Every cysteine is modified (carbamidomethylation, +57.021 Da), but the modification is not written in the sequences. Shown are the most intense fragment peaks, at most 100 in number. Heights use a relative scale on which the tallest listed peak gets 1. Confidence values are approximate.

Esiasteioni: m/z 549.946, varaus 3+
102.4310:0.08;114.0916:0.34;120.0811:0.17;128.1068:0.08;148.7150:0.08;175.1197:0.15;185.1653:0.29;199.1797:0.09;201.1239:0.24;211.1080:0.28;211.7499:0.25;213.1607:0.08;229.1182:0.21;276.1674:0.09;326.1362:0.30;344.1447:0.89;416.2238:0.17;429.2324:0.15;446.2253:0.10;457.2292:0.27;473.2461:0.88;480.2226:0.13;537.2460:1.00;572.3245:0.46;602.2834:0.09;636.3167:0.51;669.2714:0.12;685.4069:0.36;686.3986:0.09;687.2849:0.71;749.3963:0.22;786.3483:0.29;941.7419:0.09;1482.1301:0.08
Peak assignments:
175.12  y1+
276.17  y2+
480.22  y4+
537.25  y5+
636.32  y6+
749.40  y7+
229.12  b2+
344.14  b3+
457.23  b4+
687.28  b6+
786.35  b7+
416.22  y4-CH4SO+
473.25  y5-CH4SO+
211.11  b2-H2O+
326.14  b3-H2O+
669.27  b6-H2O+
114.09  a1+
201.12  a2+
429.23  a4+
185.17  internal VI-CO
213.16  internal VI
Possible identities:
#1 (ac)-VSDIDDVILVGGM(ox)TR (prob. 90%)
Modified residues: acetylation on the N-terminus and oxidation on M13 | Theoretical neutral mass: 1646.8185 Da | Share of listed intensity explained: 79% | Observed mass: 1646.816 Da | Residues whose order the peaks leave open: V1-S2, G12-M13

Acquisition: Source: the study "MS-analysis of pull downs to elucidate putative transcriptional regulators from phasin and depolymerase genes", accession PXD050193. The sample originates from Cupriavidus necator H16. Experimental condition: strain: Re2058/pCB113 (derived from H16); material: promoter pull-down eluate from crude protein extract; medium: mineral salts medium with canola oil and urea; treatment: promoter DNA pull-down. Proteins were digested with trypsin. MS instrument: Q Exactive HF. Processing: isotope clusters collapsed and converted to charge 1; other peaks left as measured.